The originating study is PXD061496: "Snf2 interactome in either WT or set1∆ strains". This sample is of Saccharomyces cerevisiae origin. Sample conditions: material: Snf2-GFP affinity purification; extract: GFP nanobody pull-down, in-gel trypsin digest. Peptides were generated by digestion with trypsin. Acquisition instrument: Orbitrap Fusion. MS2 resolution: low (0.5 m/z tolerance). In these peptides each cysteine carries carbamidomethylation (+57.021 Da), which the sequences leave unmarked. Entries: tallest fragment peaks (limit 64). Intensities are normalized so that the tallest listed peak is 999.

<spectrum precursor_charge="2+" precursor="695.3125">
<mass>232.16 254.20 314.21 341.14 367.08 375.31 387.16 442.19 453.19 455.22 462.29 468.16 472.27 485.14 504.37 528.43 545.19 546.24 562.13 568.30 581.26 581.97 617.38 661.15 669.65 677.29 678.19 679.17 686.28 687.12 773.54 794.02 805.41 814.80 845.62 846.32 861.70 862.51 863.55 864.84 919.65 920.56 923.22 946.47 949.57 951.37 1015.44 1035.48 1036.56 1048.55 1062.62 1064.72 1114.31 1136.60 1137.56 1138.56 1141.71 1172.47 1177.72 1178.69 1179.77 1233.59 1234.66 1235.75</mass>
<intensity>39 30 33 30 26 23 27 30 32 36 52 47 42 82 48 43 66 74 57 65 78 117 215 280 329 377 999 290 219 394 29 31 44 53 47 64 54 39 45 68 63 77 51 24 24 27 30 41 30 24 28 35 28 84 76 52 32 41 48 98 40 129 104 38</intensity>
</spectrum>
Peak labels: nothing assigned
Proposed sequence: unknown